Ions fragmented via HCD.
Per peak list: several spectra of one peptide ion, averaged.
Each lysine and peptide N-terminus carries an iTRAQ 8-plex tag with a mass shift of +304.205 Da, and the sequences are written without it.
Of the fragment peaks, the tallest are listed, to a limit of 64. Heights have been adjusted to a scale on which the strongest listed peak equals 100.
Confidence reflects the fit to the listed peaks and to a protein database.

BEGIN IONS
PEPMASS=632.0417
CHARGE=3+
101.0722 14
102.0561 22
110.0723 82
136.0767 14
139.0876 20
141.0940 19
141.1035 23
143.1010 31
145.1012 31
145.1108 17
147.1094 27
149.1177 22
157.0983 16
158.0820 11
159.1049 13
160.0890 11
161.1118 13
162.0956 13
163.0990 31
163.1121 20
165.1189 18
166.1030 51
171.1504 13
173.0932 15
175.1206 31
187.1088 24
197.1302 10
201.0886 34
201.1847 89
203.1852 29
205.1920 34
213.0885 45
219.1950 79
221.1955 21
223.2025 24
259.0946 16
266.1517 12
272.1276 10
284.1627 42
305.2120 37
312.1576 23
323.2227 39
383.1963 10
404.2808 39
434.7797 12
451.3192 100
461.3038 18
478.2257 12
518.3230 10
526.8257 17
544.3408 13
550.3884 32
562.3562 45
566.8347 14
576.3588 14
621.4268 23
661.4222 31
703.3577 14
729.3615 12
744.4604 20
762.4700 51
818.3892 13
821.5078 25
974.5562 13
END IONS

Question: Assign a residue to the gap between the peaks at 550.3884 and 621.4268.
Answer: The spacing of 71.0384 matches alanine (A), whose residue mass is 71.0371.

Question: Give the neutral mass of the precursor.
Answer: That works out to 1893.103 Da: (m/z − 1.00728) × 3.

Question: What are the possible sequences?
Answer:
1. VGTVTPN[Deamidated]VAEAVK 99%

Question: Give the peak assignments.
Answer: 102.0561 (immonium E), 272.1276 (int AEA), 305.2120 (cleaved tag), 312.1576 (int PN[Deamidated]V), 383.1963 (int PN[Deamidated]VA), 404.2808 (b1), 451.3192 (y1), 461.3038 (b2), 544.3408 (b3-H2O), 550.3884 (y2), 562.3562 (b3), 566.8347 (y8^2), 621.4268 (y3), 661.4222 (b4), 744.4604 (b5-H2O), 762.4700 (b5), 821.5078 (y5), 974.5562 (b7)

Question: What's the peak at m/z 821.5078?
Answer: The peak at m/z 821.5078 is the ion y5, which here means the last 5 residues (AEAVK), charge 1+.

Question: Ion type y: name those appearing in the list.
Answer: y1, y2, y3, y5 and y8.